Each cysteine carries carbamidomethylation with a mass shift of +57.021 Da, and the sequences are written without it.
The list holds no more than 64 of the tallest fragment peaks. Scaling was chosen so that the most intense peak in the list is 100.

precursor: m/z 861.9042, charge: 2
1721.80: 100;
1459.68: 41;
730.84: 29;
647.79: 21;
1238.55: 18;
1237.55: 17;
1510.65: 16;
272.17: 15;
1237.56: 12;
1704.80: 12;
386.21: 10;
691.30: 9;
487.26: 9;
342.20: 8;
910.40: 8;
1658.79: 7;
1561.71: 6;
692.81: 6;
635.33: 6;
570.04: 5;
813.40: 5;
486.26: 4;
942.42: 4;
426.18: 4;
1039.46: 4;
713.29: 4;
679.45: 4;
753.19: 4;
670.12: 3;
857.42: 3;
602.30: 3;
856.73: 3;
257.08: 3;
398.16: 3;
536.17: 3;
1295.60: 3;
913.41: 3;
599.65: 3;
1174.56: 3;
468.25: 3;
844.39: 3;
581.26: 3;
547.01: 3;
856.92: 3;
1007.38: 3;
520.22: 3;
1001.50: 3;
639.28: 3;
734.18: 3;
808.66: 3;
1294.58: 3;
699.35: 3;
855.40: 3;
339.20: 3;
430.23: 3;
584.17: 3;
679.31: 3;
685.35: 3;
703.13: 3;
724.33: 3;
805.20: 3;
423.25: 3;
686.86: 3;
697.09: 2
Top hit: LVESGPTEEM[+15.9949]FTNPR
Confidence: near certain
Mods: oxidation on M10 | Formula: C73H115N19O27S | Calculated mass: 1721.7931 Da | Error: +0.5 ppm | Explained intensity: 31% | Protein: Phosphate import ATP-binding protein PstB (pstB, B8GYG4) | Position in protein: 247-261 | Taxon: Caulobacter vibrioides | Observed mass: 1721.794 Da | Order not fixed by the main ion series: L1-V2, P6-T7, E9-F11, P14-R15
Peaks accounted for: 647.79 is y(11)++, 1238.55 is y(10) iso1, 1237.55 is y(10), 1510.65 is y(13), 272.17 is y(2), 386.21 is y(3), 691.30 is y(12)++, 487.26 is y(4), 342.20 is b(3), 910.40 is y(7), 813.40 is b(8), 486.26 is b(5), 1039.46 is y(8), 468.25 is b(5)-H2O, 520.22 is y(8)++, 639.28 is y(11)-NH3++, 1294.58 is y(11)

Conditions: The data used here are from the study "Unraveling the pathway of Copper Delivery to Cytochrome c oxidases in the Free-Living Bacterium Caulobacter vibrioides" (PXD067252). Source species: Caulobacter vibrioides NA1000. Recorded for this sample: strain: NA1000; material: whole cells. enzyme=trypsin. Data acquired on timsTOF Pro.